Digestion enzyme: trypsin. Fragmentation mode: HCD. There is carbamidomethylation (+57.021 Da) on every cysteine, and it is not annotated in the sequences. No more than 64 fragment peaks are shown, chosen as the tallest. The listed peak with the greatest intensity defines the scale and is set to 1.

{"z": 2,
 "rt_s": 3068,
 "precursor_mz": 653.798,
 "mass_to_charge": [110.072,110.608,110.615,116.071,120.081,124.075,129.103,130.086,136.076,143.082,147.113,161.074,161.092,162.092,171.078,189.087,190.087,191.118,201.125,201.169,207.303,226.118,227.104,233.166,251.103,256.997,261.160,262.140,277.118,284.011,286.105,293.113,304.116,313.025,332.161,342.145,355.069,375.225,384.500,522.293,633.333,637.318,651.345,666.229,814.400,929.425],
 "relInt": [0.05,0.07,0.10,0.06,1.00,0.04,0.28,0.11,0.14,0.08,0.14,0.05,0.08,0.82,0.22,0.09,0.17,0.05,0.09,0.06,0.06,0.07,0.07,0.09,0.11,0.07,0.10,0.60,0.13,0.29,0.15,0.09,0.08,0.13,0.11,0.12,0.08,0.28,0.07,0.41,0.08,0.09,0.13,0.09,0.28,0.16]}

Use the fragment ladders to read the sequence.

The 2+ precursor ion, m/z 653.798, has neutral mass 1305.581 Da.

With water plus a proton (19.018) as the starting point, the y ladder from the C-terminus reads:
y1 147.113: +128.095 = K
y2 262.140: +115.027 = D
y3 375.225: +113.085 = L/I
y4 522.293: +147.068 = F
y6 814.400: +292.107 = a mass that would fit E + Y
y7 929.425: +115.025 = D
Whole peptide (MH+) minus the last y ion: 377.16 = an unread stretch

From the N-terminus, the b series, with one proton (1.007) as its origin:
b1 190.087: +189.080 = F with the terminal +42.01
b2 277.118: +87.031 = S

From b 277.118, y 929.425 and the neutral mass: 101.05 = T

From these steps alone: [+42.0106]-FSTD[gap 292.107]FLDK. Leu and Ile weigh the same, so both are written L.

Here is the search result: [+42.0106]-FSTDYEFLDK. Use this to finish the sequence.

YE weighs 292.106, for the gap of 292.107.
Whole peptide: calculated 1305.576 Da, measured 1305.581.

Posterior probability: 99%
Fragment assignments: 120.08: imm. F | 129.10: y1-H2O | 130.09: y1-NH3 | 136.08: imm. Y | 147.11: y1 | 161.09: int. ST-CO | 162.09: a1 | 171.08: int. ST-H2O | 189.09: int. ST | 190.09: b1 | 233.17: int. FL-CO | 261.16: int. FL | 262.14: y2 | 277.12: b2 | 286.11: int. STD-H2O | 293.11: int. YE | 304.12: int. STD | 375.23: y3 | 522.29: y4 | 814.40: y6 | 929.43: y7